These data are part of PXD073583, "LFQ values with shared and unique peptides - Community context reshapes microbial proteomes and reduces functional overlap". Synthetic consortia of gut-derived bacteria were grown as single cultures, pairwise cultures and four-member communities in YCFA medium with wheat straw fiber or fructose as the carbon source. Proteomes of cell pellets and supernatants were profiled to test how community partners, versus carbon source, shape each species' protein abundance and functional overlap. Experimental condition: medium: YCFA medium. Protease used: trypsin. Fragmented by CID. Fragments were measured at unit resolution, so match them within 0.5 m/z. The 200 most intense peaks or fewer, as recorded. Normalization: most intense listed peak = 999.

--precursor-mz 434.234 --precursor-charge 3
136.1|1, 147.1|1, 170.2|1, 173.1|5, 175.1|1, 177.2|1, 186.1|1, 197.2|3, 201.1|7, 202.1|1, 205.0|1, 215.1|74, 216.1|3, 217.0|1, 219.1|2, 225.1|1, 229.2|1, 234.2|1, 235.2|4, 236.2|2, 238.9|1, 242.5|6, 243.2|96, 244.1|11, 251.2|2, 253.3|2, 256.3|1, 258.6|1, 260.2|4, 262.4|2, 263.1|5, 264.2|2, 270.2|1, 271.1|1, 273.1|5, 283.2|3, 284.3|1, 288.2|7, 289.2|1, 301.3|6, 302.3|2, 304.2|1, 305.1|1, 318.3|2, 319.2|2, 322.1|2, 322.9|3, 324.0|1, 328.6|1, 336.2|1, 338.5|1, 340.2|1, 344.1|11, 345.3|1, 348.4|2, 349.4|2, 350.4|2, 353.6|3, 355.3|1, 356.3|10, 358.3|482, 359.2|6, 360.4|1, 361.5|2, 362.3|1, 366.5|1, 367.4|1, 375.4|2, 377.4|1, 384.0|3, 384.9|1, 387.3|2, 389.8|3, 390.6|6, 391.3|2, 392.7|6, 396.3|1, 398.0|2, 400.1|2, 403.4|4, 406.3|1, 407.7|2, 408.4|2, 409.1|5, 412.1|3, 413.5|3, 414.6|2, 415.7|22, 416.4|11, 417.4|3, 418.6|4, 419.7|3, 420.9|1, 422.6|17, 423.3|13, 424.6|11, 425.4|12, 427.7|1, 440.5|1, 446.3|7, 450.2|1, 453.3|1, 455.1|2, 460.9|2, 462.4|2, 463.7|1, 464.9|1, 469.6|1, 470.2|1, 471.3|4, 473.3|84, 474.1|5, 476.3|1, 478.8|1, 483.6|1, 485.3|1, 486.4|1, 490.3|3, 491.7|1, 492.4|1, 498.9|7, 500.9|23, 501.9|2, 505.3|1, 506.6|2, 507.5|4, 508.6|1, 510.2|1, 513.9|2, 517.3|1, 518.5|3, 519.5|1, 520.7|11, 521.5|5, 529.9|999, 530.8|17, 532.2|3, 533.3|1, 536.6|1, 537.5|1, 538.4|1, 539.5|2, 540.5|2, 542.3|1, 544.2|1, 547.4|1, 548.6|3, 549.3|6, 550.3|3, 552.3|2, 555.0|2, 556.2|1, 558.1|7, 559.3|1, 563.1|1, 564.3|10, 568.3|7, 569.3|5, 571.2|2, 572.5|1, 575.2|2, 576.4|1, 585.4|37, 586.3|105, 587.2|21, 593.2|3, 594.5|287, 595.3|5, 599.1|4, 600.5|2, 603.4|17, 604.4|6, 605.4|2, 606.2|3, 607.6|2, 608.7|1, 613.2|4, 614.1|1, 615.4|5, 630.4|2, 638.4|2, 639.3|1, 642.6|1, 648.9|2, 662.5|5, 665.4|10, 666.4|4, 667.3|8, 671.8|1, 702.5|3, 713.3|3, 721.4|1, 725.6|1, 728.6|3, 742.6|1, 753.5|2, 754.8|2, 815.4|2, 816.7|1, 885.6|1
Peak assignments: a2 = 215.1 | b2 = 243.2 | y6++ = 358.3 | y7++ = 415.7 | y8++ = 473.3 | y9++ = 529.9 | b5 = 586.3 | b5 M+1 = 587.2 | y10++ = 594.5
Matches: {"IELDDIRPSSR": "99%"}
Modifications: none; Elemental formula: C54H93N17O20; Calculated monoisotopic mass: 1299.6783 Da; Matched intensity: 78%; Backbone bonds with an ion: 5 of 10; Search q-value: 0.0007; Protein: ATPase components of ABC transporters with duplicated ATPase domains (SAMN02745229_00952, A0A1M5W8L7); Organism: Butyrivibrio fibrisolvens; Measured neutral mass: 1299.680 Da